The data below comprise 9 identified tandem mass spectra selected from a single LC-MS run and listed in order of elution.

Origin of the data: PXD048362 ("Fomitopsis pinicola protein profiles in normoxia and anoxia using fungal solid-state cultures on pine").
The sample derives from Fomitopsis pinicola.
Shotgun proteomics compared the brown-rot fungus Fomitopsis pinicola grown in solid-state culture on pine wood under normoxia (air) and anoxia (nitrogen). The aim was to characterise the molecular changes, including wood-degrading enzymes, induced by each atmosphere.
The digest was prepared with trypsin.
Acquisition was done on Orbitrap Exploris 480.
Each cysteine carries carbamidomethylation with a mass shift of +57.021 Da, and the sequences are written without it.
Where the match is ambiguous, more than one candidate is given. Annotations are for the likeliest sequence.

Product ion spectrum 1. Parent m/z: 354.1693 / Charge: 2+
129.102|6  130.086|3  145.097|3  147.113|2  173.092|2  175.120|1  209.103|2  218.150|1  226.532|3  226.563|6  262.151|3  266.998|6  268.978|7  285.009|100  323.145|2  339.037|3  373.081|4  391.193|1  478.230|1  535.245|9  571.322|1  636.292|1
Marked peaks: 535.245: y5, 145.097: a2, 262.151: y2, 173.092: b2, 478.230: y4, 391.193: y3, 175.120: y1, 636.292: y6
Putative peptide: ATGSESR, probability 0.90
Modifications: none | Theoretical neutral mass: 706.3246 Da

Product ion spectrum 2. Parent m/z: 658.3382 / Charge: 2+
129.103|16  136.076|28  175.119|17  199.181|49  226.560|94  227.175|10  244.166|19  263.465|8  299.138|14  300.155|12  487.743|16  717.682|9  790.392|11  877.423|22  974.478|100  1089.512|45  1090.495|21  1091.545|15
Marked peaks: 974.478: y9, 199.181: a2, 1089.512: y10, 877.423: y8, 175.119: y1, 487.743: y9^2, 790.392: y7, 227.175: b2
Putative peptide: IIDPSMAQGVER, probability 0.90
Modifications: none | Theoretical neutral mass: 1314.6602 Da

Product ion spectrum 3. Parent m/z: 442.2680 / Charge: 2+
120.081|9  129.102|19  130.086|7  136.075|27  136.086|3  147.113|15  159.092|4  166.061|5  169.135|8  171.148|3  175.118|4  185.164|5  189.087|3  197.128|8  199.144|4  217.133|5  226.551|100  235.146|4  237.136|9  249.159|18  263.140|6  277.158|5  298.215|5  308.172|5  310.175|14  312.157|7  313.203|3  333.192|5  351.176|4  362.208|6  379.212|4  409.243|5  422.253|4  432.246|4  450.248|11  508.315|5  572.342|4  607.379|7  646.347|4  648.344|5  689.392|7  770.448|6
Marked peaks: 136.075: Y immonium, 129.102: y1-18, 249.159: a2, 147.113: y1, 310.175: y2, 607.379: y5, 130.086: y1-17, 770.448: y6, 362.208: internal YVV, 298.215: internal VVV, 508.315: y4, 409.243: y3, 277.158: b2
Putative peptide: IYVVVYK, probability 0.99
Modifications: none | Theoretical neutral mass: 882.5215 Da

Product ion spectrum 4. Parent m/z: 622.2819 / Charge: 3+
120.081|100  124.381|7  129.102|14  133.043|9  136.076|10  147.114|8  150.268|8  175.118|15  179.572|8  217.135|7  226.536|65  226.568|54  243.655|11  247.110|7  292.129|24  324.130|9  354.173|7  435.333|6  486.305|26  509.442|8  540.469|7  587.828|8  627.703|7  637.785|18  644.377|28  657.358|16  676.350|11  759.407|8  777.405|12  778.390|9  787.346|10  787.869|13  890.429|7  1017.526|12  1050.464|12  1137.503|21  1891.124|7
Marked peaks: 120.081: F immonium, 644.377: y6, 486.305: y4, 292.129: b3, 1137.503: y10, 637.785: y11^2, 175.118: y1, 1050.464: y9, 243.655: y4^2, 787.346: y14^2, 324.130: internal GEH, 133.043: C(cam) immonium, 759.407: y7, 890.429: y8
Putative peptide: SGFLGEHSCMDGTPTLR, probability 0.99
Modifications: only the fixed ones | Theoretical neutral mass: 1863.8244 Da

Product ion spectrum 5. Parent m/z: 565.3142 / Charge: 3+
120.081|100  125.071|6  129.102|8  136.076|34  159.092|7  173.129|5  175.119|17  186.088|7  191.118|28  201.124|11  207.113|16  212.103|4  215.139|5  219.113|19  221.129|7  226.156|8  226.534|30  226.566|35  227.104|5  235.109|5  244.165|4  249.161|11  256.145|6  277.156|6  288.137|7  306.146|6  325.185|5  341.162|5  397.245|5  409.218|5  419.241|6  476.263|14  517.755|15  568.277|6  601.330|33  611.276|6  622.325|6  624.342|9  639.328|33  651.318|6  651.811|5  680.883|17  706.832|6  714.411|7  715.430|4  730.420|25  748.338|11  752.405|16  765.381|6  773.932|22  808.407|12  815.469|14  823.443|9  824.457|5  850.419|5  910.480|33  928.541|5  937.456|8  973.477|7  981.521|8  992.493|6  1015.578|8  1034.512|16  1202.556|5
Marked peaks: 120.081: F immonium, 136.076: Y immonium, 730.420: y12^2, 773.932: y13^2, 680.883: y11^2, 175.119: y1, 207.113: a2, 624.342: y10^2, 992.493: y8, 568.277: y4, 235.109: b2
Putative peptide: FSVLVRPIVDETYR, probability 0.99
Modifications: none | Theoretical neutral mass: 1692.9199 Da | Source protein: Cytochrome P450 (FOMPIDRAFT_1116288, S8EJC1) | Protein positions: 236-249
Further peaks fit a co-eluting peptide: FASALYGPFR, 2+, precursor 564.79. Ions: 219.113: b2, 306.146: b3, 419.241: y3, 476.263: y4, 639.328: y5, 752.405: y6, 823.443: y7, 910.480: y8, 981.521: y9

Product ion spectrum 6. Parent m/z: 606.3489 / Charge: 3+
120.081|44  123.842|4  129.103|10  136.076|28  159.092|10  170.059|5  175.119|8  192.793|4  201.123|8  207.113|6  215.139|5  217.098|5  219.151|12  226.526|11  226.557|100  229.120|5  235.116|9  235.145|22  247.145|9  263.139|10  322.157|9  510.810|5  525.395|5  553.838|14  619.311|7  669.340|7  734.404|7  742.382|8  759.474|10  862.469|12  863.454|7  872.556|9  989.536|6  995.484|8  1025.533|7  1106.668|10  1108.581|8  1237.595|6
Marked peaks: 120.081: F immonium, 136.076: Y immonium, 235.145: a2, 553.838: y10^2, 759.474: y7, 1106.668: y10, 263.139: b2, 872.556: y8, 175.119: y1
Putative peptide: YVVTTFPHLTSLAVLR, probability 0.90
Modifications: none | Theoretical neutral mass: 1816.0247 Da | Source protein: F-box domain-containing protein (FOMPIDRAFT_1062863, S8DVJ6) | Protein positions: 390-405

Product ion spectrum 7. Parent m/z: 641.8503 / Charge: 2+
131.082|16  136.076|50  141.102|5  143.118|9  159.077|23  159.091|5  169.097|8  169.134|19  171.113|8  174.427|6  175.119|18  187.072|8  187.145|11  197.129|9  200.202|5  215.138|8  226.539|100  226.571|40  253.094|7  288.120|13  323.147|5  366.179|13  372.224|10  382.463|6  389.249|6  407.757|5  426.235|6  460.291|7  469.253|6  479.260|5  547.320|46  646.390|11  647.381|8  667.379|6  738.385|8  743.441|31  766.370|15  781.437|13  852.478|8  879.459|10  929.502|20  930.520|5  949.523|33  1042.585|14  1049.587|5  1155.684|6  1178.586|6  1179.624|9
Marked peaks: 136.076: Y immonium, 949.523: y8, 175.119: y1, 781.437: y6, 143.118: a2, 852.478: y7, 171.113: b2, 469.253: y3
Putative peptide: GLYPANVVFFR, probability 0.99
Modifications: none | Theoretical neutral mass: 1281.6870 Da | Source protein: Piwi domain-containing protein (FOMPIDRAFT_1026829, S8EPA5) | Protein positions: 476-486
Further peaks fit a co-eluting peptide: TGELLDHILGEPVSATLR, 3+, precursor 641.02. Ions: 159.077: b2, 288.120: b3, 389.249: y3, 460.291: y4, 547.320: y5, 646.390: y6, 743.441: y7, 766.370: b7, 879.459: b8, 929.502: y9, 1042.585: y10

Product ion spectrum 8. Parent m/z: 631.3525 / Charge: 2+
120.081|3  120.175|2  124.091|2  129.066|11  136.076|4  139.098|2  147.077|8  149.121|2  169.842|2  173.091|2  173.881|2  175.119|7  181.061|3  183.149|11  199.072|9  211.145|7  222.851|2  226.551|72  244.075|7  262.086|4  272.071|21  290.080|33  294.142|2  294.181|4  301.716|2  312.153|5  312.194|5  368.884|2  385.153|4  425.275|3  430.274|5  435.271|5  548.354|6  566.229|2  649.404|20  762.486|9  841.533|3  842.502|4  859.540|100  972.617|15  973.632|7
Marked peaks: 859.540: y7, 290.080: b2, 272.071: b2-18, 649.404: y5, 972.617: y8, 183.149: internal LP-28, 762.486: y6, 175.119: y1, 211.145: internal LP, 548.354: y4, 435.271: y3, 430.274: y7^2, 312.194: internal PLT, 262.086: a2, 385.153: b3-18, 294.181: internal PLT-18, 425.275: internal LPLT, 120.081: F immonium, 841.533: y7-18
Putative peptide: ECLPLTIFLR, probability 0.99
Modifications: only the fixed ones | Theoretical neutral mass: 1260.6900 Da | Source protein: 40S ribosomal protein S4 (FOMPIDRAFT_1022605, S8EEK6) | Protein positions: 22-31

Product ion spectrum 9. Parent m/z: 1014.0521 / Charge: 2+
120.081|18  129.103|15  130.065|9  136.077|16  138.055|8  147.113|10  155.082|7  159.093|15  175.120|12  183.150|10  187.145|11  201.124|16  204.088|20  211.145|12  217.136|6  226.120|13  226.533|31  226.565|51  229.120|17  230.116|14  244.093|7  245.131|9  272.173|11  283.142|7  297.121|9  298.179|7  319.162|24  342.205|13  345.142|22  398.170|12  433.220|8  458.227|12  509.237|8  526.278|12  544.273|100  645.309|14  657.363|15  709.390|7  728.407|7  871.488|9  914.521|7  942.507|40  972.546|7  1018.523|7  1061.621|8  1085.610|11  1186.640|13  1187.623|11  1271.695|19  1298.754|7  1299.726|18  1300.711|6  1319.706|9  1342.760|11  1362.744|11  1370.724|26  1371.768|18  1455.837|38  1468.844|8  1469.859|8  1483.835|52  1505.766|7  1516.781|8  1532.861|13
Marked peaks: 544.273: y5, 1483.835: b13, 942.507: b8, 1455.837: a13, 1370.724: b12, 319.162: y3, 120.081: F immonium, 1299.726: b11, 136.077: Y immonium, 657.363: y6, 129.103: y1-18, 645.309: b5, 1186.640: b10, 342.205: internal DLL, 398.170: internal PQGD, 1085.610: y10, 1342.760: a12, 147.113: y1, 433.220: b3, 283.142: internal PQG, 728.407: y7
Putative peptide: [+42.0106]-AYRPDLLAPFLALPQGDK, probability 0.99
Modifications: acetylation on the N-terminus | Theoretical neutral mass: 2026.0888 Da | Source protein: Glutamine synthetase (FOMPIDRAFT_1022323, S8G067) | Protein positions: 2-19